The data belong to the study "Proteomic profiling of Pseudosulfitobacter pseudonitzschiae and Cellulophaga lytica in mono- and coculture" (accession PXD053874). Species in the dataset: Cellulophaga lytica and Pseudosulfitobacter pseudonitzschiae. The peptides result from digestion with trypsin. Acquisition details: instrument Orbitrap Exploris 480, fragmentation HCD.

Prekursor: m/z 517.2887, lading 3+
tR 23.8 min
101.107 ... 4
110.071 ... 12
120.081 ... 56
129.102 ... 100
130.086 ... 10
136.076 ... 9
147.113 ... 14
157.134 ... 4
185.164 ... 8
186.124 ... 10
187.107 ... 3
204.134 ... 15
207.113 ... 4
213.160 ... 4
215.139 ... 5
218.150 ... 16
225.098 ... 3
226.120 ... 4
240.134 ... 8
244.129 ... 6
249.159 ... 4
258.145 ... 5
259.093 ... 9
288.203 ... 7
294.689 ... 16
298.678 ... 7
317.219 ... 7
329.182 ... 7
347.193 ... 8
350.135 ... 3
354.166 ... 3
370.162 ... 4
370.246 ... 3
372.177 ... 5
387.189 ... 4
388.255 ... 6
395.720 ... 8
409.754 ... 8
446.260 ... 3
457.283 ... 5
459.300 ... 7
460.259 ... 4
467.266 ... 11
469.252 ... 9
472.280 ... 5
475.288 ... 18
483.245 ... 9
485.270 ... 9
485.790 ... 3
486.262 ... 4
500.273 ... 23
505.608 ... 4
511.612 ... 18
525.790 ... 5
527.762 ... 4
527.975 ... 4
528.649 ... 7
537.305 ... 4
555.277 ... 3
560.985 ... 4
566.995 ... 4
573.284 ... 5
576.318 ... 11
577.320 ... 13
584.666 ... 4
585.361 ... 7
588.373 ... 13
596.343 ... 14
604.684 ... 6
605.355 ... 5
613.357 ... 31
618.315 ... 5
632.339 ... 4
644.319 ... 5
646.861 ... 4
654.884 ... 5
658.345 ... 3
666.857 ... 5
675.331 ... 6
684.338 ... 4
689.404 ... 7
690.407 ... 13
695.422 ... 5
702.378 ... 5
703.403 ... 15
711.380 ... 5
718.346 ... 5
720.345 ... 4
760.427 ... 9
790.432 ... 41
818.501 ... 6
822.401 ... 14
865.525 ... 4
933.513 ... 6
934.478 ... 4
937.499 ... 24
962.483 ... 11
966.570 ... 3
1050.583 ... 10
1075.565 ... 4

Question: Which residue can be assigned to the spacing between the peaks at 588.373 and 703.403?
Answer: Gap 115.030: aspartate (D), residue mass 115.027.

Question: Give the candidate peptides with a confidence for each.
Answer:
  KEEILFSDIKEAK	confident

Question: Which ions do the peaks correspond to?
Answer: a1 101.107, immonium F 120.081, y1-18 129.102, y1-17 130.086, y1 147.113, y2 218.150, b2-18 240.134, b2 258.145, int. EE 259.093, y5^2 294.689, y3-18 329.182, y3 347.193, int. FSD 350.135, int. EEI-18 354.166, b3-17 370.162, int. EEI 372.177, b3 387.189, y7^2 395.720, y8^2 469.252, a4 472.280, y4 475.288, b4-17 483.245, b4 500.273, p-17^3 511.612, a5 585.361, y5 588.373, b5 613.357, y11^2 646.861, b11-17^2 658.345, b11^2 666.857, b12^2 702.378, y6 703.403, y12^2 711.380, b6 760.427, y7 790.432, y8 937.499, b8 962.483, y9 1050.583, b9 1075.565

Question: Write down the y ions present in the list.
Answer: y1, y2, y3, y4, y5, y6, y7, y8, y9, y11 and y12.

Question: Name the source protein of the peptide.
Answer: Ribosome maturation factor RimP (rimP, F0RCH7, Cellulophaga lytica), residues 137 to 149.